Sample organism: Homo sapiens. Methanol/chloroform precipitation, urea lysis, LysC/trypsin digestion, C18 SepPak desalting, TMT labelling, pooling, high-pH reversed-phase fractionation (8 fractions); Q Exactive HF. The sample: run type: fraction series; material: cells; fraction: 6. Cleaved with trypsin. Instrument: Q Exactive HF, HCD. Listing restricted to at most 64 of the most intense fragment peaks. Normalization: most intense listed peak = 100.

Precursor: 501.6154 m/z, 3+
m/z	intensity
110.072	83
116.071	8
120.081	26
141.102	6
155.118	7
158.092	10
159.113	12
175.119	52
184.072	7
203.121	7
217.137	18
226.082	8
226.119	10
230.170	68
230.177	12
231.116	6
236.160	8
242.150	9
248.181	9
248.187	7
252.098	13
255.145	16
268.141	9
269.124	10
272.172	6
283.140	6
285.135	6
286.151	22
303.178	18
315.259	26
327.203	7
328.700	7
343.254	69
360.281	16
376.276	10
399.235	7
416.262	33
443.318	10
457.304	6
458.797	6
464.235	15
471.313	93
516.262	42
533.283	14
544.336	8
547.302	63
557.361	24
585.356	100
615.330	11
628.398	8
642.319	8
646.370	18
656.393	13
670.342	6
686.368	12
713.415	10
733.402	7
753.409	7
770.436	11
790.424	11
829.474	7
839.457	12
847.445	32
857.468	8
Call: [TMT6plex]-IQNAGGSVMIQR
Confidence: high, 99%
Chemical formula: C60[13C]4H112N19[15N]O19S | Theoretical neutral mass: 1501.8238 Da | Error: +0.4 ppm | Matched intensity: 62% | Backbone bonds with an ion: 11 of 11 | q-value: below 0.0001 | Neutral mass: 1501.824 Da | Stretches of unproven order: none
Peaks accounted for:
- y1-NH3, 158.092
- y1, 175.119
- int(VM-CO), 203.121
- intact tag, 230.170
- int(VM), 231.116
- int(IQ), 242.150
- y2-NH3, 286.151
- y2, 303.178
- a1, 315.259
- b1, 343.254
- y3-NH3, 399.235
- y3, 416.262
- a2, 443.318
- b2, 471.313
- y4, 547.302
- a3, 557.361
- b3, 585.356
- a4, 628.398
- y5, 646.370
- b4, 656.393
- b5, 713.415
- y6, 733.402
- b6-NH3, 753.409
- b6, 770.436
- y7, 790.424
- a7, 829.474
- b7-H2O, 839.457
- y8, 847.445
- b7, 857.468
Probably mixed in: [TMT6plex]-GNDVAFHFNPR (3+, m/z 501.60): y2 272.172, b3 516.262, y4 533.283, b4 615.330, y5 670.342, b5 686.368